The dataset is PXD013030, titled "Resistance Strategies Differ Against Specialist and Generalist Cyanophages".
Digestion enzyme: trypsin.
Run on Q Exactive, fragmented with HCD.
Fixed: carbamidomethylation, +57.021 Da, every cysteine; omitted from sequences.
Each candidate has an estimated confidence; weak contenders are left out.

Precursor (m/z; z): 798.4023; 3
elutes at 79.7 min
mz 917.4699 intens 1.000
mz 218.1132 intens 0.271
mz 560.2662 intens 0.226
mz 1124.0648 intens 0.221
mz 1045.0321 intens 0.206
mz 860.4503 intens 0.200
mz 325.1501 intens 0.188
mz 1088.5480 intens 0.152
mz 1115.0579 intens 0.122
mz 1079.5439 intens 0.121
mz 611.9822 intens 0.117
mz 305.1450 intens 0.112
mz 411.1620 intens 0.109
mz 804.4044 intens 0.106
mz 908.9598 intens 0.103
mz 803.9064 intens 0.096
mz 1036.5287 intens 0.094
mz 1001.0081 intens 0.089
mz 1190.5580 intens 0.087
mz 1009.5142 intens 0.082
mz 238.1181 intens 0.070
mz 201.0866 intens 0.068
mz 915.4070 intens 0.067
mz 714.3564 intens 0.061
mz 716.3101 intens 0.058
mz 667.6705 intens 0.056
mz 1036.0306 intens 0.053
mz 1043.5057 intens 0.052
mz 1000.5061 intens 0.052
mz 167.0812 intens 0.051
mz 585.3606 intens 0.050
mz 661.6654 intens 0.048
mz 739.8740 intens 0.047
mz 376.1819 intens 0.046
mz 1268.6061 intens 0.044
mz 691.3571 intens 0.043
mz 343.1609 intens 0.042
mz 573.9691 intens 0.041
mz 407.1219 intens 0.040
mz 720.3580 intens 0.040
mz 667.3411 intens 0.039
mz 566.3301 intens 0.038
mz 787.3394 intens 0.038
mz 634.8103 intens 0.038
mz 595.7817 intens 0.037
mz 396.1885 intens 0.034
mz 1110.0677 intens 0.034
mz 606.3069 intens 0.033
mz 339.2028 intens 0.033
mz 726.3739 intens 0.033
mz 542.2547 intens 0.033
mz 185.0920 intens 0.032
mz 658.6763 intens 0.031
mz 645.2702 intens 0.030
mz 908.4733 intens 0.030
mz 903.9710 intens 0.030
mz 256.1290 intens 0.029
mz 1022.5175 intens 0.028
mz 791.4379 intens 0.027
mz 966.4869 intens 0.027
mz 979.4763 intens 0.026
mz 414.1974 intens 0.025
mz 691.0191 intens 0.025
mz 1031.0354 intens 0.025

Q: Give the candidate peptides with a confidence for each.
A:
1. GSEHPHAAQKPQPLQLNPSASAQ | very strong, 99%

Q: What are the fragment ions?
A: b17 2+ at 917.4699; y2 at 218.1132; y6 at 560.2662; b22 2+ at 1124.0648; b20 2+ at 1045.0321; b16 2+ at 860.4503; b21 2+ at 1088.5480; b22-H2O 2+ at 1115.0579; b21-H2O 2+ at 1079.5439; y3 at 305.1450; b4 at 411.1620; b15 2+ M+1 at 804.4044; b17-NH3 2+ at 908.9598; b15 2+ at 803.9064; b20-H2O 2+ M+1 at 1036.5287; b19-NH3 2+ at 1001.0081; b19 2+ at 1009.5142; int(PSA-H2O) at 238.1181; y2-NH3 at 201.0866; b9 at 915.4070; b7 at 716.3101; b20-H2O 2+ at 1036.0306; b10 at 1043.5057; b19-H2O 2+ at 1000.5061; int(PS-H2O) at 167.0812; b14 2+ at 739.8740; y4 at 376.1819; b12 at 1268.6061; int(PSAS) at 343.1609; int(PLQLN) at 566.3301; b8 at 787.3394; b12 2+ at 634.8103; int(QPL) at 339.2028; y6-H2O at 542.2547; int(PS) at 185.0920; b6 at 645.2702; b17-H2O 2+ at 908.4733; int(PSA) at 256.1290; int(PSASA) at 414.1974

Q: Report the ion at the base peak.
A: m/z 917.4699: b17 2+, the first 17 residues (GSEHPHAAQKPQPLQLN), charge 2+.

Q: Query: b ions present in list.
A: b4, b6, b7, b8, b9, b10, b12, b14, b15, b16, b17, b19, b20, b21 and b22.